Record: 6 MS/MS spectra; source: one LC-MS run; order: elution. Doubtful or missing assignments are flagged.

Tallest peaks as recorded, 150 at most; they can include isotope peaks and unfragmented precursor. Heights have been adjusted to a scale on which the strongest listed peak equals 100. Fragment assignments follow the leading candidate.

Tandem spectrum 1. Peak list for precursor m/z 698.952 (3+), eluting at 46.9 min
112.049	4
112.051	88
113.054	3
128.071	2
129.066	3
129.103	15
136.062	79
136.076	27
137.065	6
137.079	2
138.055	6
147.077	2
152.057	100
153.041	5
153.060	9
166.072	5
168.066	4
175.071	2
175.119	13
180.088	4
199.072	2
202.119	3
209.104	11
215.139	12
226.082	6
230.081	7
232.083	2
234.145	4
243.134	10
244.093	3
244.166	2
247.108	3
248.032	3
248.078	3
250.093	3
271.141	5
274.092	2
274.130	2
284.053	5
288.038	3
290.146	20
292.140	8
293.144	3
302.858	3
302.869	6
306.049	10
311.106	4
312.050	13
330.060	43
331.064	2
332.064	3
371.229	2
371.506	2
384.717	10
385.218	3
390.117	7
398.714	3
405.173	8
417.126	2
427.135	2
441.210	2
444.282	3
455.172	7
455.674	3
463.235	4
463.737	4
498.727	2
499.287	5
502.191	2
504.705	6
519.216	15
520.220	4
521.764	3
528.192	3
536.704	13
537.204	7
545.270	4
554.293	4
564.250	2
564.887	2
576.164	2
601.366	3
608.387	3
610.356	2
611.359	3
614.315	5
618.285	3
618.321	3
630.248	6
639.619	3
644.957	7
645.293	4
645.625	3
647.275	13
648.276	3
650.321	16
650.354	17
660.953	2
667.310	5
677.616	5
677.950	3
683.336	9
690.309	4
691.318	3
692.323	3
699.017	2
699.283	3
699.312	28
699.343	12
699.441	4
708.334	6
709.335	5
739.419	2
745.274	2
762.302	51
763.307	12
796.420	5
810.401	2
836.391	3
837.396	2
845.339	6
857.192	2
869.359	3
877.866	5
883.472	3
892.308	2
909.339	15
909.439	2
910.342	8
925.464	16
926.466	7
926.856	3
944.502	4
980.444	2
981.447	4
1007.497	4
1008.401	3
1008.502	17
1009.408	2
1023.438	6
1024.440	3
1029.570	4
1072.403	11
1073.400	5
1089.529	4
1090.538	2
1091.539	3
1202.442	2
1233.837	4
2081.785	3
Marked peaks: 175.119 [y1], 290.146 [y2], 405.173 [y3], 519.216 [y4], 647.275 [y5], 762.302 [y6], 909.339 [y7], 455.172 [y7^2], 1072.403 [y8], 536.704 [y8^2], 926.856 [y14^2], 243.134 [b2], 371.229 [b3], 499.287 [b4], 614.315 [b5], 1023.438 [b8], 502.191 [y4-17], 630.248 [y5-17], 745.274 [y6-17], 845.339 [y7-64], 892.308 [y7-17], 1008.401 [y8-64], 504.705 [y8-64^2], 528.192 [y8-17^2], 877.866 [y14-98^2], 683.336 [b6-98], 796.420 [b7-98], 398.714 [b7-98^2], 925.464 [b8-98], 463.235 [b8-98^2], 618.285 [b10-98^2], 215.139 [a2], 677.616 [precursor-64^3], 136.076 [immonium Y], 137.079 [immonium Y M+1], 455.674 [y7^2 M+1], 463.737 [b8-98^2 M+1], 520.220 [y4 M+1], 537.204 [y8^2 M+1], 648.276 [y5 M+1], 677.950 [precursor-64^3 M+1], 763.307 [y6 M+1], 910.342 [y7 M+1], 926.466 [b8-98 M+1], 1009.408 [y8-64 M+1], 1024.440 [b8 M+1], 1073.400 [y8 M+1]
Rank 1: LEKQN(deam)S(ph)LEYM(ox)DQNDDR
Posterior probability: 90%
Backbone bonds with an ion: 12 of 15
Measured neutral mass: 2093.834 Da

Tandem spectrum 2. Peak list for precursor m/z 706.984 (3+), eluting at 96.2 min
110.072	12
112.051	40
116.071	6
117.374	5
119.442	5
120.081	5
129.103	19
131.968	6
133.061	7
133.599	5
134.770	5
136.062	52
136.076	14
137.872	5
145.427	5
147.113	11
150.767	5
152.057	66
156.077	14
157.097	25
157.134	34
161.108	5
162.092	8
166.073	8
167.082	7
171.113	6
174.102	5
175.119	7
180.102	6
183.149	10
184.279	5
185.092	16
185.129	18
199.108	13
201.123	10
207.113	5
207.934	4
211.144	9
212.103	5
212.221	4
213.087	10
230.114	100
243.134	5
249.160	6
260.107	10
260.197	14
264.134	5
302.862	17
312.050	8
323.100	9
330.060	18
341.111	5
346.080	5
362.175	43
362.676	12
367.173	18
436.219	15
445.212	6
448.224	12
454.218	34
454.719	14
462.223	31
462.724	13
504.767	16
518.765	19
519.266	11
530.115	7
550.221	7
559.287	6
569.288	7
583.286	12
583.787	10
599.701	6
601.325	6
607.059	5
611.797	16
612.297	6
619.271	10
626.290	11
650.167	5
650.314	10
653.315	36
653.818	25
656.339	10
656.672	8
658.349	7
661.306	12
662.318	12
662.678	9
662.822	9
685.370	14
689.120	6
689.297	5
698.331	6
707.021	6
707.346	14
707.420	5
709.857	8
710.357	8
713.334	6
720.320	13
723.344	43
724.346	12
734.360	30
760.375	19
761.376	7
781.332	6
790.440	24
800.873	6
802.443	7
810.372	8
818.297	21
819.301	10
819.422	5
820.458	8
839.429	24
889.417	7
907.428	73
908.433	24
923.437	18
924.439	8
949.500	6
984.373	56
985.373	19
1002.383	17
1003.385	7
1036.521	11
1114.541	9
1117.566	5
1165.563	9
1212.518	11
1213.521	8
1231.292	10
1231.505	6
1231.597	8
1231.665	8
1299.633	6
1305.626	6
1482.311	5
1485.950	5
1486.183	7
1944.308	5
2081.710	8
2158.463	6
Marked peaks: 156.077 [y1], 367.173 [y3], 626.290 [y6], 723.344 [y7], 362.175 [y7^2], 810.372 [y8], 907.428 [y9], 454.218 [y9^2], 1117.566 [y11], 559.287 [y11^2], 199.108 [b2], 818.297 [b7], 1002.383 [b9], 1212.518 [b11], 889.417 [y9-18], 445.212 [y9-18^2], 720.320 [b7-98], 984.373 [b9-18], 1114.541 [b11-98], 171.113 [a2], 110.072 [immonium H], 362.676 [y7^2 M+1], 454.719 [y9^2 M+1], 724.346 [y7 M+1], 819.301 [b7 M+1], 908.433 [y9 M+1], 985.373 [b9-18 M+1], 1003.385 [b9 M+1], 1213.521 [b11 M+1]
Rank 1: TPS(ph)PPEEPSPLPSPTASPNH
Posterior probability: 85%
Also possible: T(ph)PSPPEEPSPLPSPTASPNH (5%)
Backbone bonds with an ion: 9 of 19
Measured neutral mass: 2117.930 Da

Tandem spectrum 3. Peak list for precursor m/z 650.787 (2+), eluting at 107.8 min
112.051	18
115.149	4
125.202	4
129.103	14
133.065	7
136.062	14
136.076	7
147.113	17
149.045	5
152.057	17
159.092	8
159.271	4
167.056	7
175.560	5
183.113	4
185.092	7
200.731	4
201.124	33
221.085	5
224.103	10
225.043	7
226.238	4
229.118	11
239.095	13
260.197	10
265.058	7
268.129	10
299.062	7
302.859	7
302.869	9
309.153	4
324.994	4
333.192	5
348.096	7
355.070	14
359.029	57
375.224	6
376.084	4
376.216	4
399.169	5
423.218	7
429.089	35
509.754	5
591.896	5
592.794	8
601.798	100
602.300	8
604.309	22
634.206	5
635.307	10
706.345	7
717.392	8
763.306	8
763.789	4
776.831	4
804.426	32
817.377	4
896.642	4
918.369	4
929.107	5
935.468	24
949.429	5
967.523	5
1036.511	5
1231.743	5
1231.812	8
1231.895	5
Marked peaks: 147.113 [y1], 333.192 [y2], 604.309 [y5], 717.392 [y6], 804.426 [y7], 935.468 [y8], 1036.511 [y9], 265.058 [b2], 129.103 [y1-18], 509.754 [y9-18^2], 268.129 [b3-98], 348.096 [b3-18], 399.169 [b4-98], 601.798 [precursor-98^2], 159.092 [immonium W], 602.300 [precursor-98^2 M+1]
Rank 1: S(ph)PTMSLPSSWK
Posterior probability: 95%
Backbone bonds with an ion: 7 of 10
Measured neutral mass: 1299.559 Da

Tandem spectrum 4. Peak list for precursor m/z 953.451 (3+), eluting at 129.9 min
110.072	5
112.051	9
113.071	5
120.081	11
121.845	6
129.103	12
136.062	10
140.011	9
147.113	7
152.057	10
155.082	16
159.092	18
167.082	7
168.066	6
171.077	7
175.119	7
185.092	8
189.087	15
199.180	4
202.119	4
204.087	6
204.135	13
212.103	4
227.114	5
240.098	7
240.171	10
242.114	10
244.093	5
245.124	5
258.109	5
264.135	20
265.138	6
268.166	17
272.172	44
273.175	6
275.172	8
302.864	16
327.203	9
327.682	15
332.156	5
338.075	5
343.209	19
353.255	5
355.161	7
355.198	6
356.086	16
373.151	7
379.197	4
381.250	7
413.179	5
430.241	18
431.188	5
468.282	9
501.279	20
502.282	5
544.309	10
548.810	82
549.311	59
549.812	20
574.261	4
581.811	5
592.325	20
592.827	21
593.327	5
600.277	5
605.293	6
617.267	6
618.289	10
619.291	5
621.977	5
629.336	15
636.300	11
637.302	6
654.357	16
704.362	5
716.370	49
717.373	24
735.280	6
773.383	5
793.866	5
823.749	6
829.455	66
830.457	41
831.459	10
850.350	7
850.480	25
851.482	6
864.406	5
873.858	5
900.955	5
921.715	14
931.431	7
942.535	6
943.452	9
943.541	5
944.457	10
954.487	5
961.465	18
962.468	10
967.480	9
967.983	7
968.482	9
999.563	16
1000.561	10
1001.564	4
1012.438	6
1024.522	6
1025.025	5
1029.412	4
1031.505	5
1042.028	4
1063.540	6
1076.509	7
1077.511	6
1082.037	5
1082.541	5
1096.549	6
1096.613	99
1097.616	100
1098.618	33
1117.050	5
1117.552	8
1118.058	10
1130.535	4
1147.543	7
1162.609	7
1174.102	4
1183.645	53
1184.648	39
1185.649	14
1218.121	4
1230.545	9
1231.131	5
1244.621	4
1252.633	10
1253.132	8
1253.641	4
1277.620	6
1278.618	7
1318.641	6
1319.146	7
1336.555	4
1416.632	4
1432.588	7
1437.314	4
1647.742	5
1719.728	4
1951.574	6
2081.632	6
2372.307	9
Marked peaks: 175.119 [y1], 272.172 [y2], 343.209 [y3], 430.241 [y4], 501.279 [y5], 629.336 [y6], 716.370 [y7], 829.455 [y8], 942.535 [y9], 999.563 [y10], 1096.613 [y11], 548.810 [y11^2], 1183.645 [y12], 592.325 [y12^2], 189.087 [b2], 356.086 [b3], 171.077 [b2-18], 258.109 [b3-98], 338.075 [b3-18], 355.161 [b4-98], 636.300 [b7-98], 961.465 [b10-98], 1147.543 [b11-98], 1244.621 [b25-98^2], 155.082 [internal-PG], 167.082 [internal-PS-18], 185.092 [internal-PS], 242.114 [internal-SPG], 268.166 [internal-PGI], 355.198 [internal-SPGI], 373.151 [internal-WAD], 379.197 [internal-PPPS], 381.250 [internal-PGII], 468.282 [internal-PGIIS], 605.293 [internal-PPPSPE], 159.092 [immonium W], 273.175 [y2 M+1], 502.282 [y5 M+1], 549.311 [y11^2 M+1], 549.812 [y11^2 M+2], 592.827 [y12^2 M+1], 593.327 [y12^2 M+2], 637.302 [b7-98 M+1], 717.373 [y7 M+1], 830.457 [y8 M+1], 831.459 [y8 M+2], 943.541 [y9 M+1], 962.468 [b10-98 M+1], 1000.561 [y10 M+1], 1001.564 [y10 M+2], 1097.616 [y11 M+1], 1098.618 [y11 M+2], 1184.648 [y12 M+1], 1185.649 [y12 M+2]
Rank 1: STS(ph)PPPSPEVWADSRSPGIISQASAPR via the M+1 peak
Posterior probability: 75%
Also possible: STSPPPS(ph)PEVWADSRSPGIISQASAPR via the M+1 peak (10%); something else (15%)
Measured neutral mass: 2857.331 Da (M+1 peak)

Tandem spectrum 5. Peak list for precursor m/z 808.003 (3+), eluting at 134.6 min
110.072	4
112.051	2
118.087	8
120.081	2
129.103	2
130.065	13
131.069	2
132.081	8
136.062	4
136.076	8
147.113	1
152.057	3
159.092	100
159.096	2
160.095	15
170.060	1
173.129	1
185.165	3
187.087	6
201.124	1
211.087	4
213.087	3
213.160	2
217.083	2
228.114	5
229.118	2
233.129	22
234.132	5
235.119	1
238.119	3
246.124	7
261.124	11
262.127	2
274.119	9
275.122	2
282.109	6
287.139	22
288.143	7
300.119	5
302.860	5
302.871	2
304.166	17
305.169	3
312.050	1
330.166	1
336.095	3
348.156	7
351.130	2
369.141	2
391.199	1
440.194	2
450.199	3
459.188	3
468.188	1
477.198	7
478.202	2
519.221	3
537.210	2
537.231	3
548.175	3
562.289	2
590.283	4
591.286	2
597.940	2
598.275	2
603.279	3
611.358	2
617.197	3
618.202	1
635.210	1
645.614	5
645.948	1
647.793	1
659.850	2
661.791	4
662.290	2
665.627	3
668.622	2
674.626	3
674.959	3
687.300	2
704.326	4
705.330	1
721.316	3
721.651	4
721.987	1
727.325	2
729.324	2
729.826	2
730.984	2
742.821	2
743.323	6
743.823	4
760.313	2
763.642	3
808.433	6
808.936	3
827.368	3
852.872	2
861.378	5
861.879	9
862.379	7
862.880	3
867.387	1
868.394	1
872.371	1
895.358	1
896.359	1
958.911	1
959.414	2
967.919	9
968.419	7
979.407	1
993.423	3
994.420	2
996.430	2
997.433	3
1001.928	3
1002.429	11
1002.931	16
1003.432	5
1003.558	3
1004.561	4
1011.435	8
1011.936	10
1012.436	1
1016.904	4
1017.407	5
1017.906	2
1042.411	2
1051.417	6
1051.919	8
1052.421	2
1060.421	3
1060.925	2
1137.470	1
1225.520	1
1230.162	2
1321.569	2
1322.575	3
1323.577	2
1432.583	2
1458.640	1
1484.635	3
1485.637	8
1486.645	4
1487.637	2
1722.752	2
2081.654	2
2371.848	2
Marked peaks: 118.087 [y1], 304.166 [y2], 391.199 [y3], 603.279 [y5], 261.124 [b2], 348.156 [b3], 477.198 [b4], 590.283 [b5], 704.326 [b6], 867.387 [b7], 996.430 [b8], 1321.569 [b11], 1484.635 [b12], 742.821 [b12^2], 729.324 [y13-98^2], 459.188 [b4-18], 687.300 [b6-17], 979.407 [b8-17], 861.378 [b15-98^2], 1051.417 [b18-17^2], 233.129 [a2], 562.289 [a5], 213.087 [internal-PD], 217.083 [internal-SE], 246.124 [internal-SW-28], 274.119 [internal-SW], 282.109 [internal-PDS-18], 300.119 [internal-PDS], 330.166 [internal-SEL], 336.095 [internal-PAS(ph)], 548.175 [internal-PAS(ph)PD], 635.210 [internal-PAS(ph)PDS], 110.072 [immonium H], 136.076 [immonium Y], 159.092 [immonium W], 160.095 [immonium W M+1], 234.132 [a2 M+1], 262.127 [b2 M+1], 275.122 [internal-SW M+1], 305.169 [y2 M+1], 478.202 [b4 M+1], 591.286 [b5 M+1], 705.330 [b6 M+1], 729.826 [y13-98^2 M+1], 861.879 [b15-98^2 M+1], 862.379 [b15-98^2 M+2], 862.880 [b15-98^2 M+3], 868.394 [b7 M+1], 1051.919 [b18-17^2 M+1], 1052.421 [b18-17^2 M+2], 1322.575 [b11 M+1], 1323.577 [b11 M+2]
Rank 1: PYSELNYETSHYPAS(ph)PDSWV
Posterior probability: 99%
Backbone bonds with an ion: 13 of 19
Measured neutral mass: 2420.987 Da

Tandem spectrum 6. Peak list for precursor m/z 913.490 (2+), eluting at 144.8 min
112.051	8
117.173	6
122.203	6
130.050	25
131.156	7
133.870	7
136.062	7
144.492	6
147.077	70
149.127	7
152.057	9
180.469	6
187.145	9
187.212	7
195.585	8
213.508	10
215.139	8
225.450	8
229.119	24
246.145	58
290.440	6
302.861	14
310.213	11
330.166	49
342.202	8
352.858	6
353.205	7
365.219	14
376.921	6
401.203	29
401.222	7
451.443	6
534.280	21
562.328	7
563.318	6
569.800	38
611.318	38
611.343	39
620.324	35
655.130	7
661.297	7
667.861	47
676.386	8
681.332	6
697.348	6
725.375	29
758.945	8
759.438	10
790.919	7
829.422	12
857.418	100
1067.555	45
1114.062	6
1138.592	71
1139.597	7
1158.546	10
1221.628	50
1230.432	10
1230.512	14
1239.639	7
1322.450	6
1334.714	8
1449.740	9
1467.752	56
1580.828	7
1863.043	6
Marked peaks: 147.077 [y1], 246.145 [y2], 310.213 [b3], 661.297 [b6], 857.418 [b8], 1067.555 [b10], 1138.592 [b11], 1239.639 [b12], 1467.752 [b14], 1580.828 [b15], 130.050 [y1-17], 229.119 [y2-17], 342.202 [y3-17], 563.318 [b6-98], 1221.628 [b12-18], 1334.714 [b13-18], 1449.740 [b14-18], 829.422 [a8], 187.145 [internal-TI-28], 215.139 [internal-TI], 330.166 [internal-TID], 401.203 [internal-ATID], 611.343 [internal-PIATID], 1139.597 [b11 M+1]
Rank 1: IPVPSS(ph)PVPIATIDLVQ
Posterior probability: 75%
Also possible: IPVPS(ph)SPVPIATIDLVQ (20%)
Measured neutral mass: 1824.965 Da

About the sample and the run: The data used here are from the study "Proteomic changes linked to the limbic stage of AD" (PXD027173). Species sampled: Homo sapiens. Experimental condition: material: brain tissue, entorhinal cortex; clinical group: Alzheimer's disease (Braak stage III-IV); extract: Fe(III)-IMAC phosphopeptide enrichment. Proteins were cut into peptides with trypsin. Setup: Q Exactive HF, HCD.